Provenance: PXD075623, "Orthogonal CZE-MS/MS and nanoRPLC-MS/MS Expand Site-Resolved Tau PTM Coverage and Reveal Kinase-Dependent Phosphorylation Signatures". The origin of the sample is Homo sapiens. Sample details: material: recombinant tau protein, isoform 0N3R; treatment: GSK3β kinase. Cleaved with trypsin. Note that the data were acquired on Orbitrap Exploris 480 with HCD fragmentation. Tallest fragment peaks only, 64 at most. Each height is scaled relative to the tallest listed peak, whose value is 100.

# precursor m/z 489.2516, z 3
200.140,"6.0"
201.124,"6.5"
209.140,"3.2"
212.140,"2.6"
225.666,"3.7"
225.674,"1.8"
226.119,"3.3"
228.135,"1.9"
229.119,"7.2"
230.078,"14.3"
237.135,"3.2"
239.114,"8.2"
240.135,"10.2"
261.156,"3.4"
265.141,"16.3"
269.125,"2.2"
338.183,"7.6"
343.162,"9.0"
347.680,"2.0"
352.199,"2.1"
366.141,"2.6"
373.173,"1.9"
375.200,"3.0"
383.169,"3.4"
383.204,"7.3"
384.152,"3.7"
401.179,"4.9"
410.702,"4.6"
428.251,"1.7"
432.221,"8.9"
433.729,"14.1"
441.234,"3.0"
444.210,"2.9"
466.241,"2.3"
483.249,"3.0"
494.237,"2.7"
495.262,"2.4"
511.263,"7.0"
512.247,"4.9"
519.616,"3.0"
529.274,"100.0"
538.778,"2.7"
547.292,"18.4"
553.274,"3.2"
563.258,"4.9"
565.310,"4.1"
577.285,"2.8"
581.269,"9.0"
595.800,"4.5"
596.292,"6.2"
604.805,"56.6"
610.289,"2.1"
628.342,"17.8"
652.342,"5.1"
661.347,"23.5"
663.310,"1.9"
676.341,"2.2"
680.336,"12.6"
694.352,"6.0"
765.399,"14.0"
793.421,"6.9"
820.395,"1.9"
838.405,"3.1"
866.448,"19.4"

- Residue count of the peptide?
  Number of residues: 15.

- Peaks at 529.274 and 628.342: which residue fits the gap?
  Here the gap is 99.068, a match for valine (V) with its residue mass of 99.068.

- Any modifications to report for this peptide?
  No, none.

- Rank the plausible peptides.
  GSLDNITHVPGGGNK
ID confidence: secure, 99%
Other candidates: none in contention

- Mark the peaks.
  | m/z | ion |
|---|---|
| 529.274 | y6 |
| 604.805 | y12^2+ |
| 661.347 | y13^2+ |
| 866.448 | y9 |
| 547.292 | y11^2+ |
| 628.342 | y7 |
| 265.141 | y6^2+ |
| 230.078 | DN internal |
| 433.729 | y9^2+ |
| 765.399 | y8 |
| 240.135 | b3-H2O |
| 343.162 | LDN internal |
| 432.221 | y5 |
| 239.114 | TH internal |
| 338.183 | THV internal |
| 383.204 | y8^2+ |
| 229.119 | LD internal |
| 201.124 | SL internal |
| 596.292 | y12-NH3^2+ |
| 200.140 | NI-CO internal |
| 652.342 | y13-H2O^2+ |
| 512.247 | y6-NH3 |
| 410.702 | b8-H2O^2+ |
| 595.800 | y12-H2O^2+ |
| 383.169 | PGGGN internal |
| 261.156 | y2 |
| 237.135 | HV internal |
| 209.140 | HV-CO internal |
| 838.405 | b8 |
| 441.234 | y13^3+ |
| 375.200 | y4 |
| 483.249 | precursor-H2O^3+ |
| 444.210 | DNIT internal |
| 538.778 | y11-NH3^2+ |
| 466.241 | NITH internal |
| 269.125 | PGGG internal |
| 352.199 | ITH internal |
| 228.135 | NI internal |
| 373.173 | b4 |
| 820.395 | b8-H2O |